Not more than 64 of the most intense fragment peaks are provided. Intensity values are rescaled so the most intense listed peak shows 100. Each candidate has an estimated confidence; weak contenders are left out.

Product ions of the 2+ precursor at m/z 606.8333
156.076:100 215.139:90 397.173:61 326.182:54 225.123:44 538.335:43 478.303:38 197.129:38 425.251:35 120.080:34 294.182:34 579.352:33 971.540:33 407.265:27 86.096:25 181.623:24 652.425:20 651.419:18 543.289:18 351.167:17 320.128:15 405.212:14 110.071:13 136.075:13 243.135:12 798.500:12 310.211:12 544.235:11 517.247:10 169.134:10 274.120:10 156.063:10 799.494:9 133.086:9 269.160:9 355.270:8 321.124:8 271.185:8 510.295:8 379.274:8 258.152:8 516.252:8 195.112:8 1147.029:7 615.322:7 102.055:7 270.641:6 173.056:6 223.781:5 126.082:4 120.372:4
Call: ELGDFLLVGIH
Est. probability: 0.99
Modified residues: none; Monoisotopic mass: 1211.6550 Da; Mass error: -2.5 ppm; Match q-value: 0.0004; From protein: Ethanolamine-phosphate cytidylyltransferase (PECT1, Q9ZVI9); Protein's organism: Arabidopsis thaliana; Measured neutral mass: 1211.652 Da; Cleavage: one end was not made by the enzyme; Residues the ladder does not order: E1-L2, G3-F5
Peak labels: 86.096 = imm. L/I, 102.055 = a1, 110.071 = imm. H, 120.080 = imm. F, 156.076 = y1, 173.056 = internal GD, 215.139 = a2, 225.123 = b2-18, 243.135 = b2, 269.160 = y2, 326.182 = y3, 397.173 = b4-18, 425.251 = y4, 538.335 = y5, 544.235 = b5-18, 651.419 = y6

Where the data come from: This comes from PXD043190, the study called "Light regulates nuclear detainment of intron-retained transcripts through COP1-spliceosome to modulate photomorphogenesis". The biological source of the sample is Arabidopsis thaliana. Sample conditions: genotype: DCS2 overexpression (YFP tag); treatment: immunoprecipitation bait DCS2 (YFP tag). The proteins were cleaved with trypsin. Recorded with HCD fragmentation (instrument: Orbitrap Fusion).